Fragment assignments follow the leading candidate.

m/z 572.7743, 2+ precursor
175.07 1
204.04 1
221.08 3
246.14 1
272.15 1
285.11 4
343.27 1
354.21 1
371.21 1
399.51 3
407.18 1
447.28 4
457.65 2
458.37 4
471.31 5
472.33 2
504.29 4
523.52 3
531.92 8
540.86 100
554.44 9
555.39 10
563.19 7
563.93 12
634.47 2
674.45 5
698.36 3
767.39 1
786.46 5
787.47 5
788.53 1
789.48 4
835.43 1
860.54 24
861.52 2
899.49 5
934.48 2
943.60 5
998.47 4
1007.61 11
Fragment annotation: 285.11 (b2), 447.28 (y4), 471.31 (b4), 504.29 (y9(2+)), 563.93 (precursor-H2O(2+)), 674.45 (y6), 698.36 (b6), 767.39 (b7-H2O), 789.48 (y7), 860.54 (y8), 861.52 (y8 iso1), 899.49 (b8), 998.47 (b9), 1007.61 (y9)
Proposed peptide: HM(+15.99)ADNISNVK
Posterior probability: 99%
Formula: C46H77N15O17S
Theoretical neutral mass: 1143.5343 Da
Precursor mass error: -0.2 ppm
Cleavages seen: 7 of 9
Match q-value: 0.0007
Organism: Staphylococcus aureus
Stretches of unproven order: N5-I6, S7-N8

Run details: Organism: Staphylococcus aureus subsp. aureus str. Newman. Sample conditions: strain: Newman; material: cells; medium: chemically defined medium without methionine; treatment: methionine addition after methionine deprivation; dose: 10 mM methionine. The proteins were cleaved with trypsin. Fragment m/z values are accurate only to about 0.5.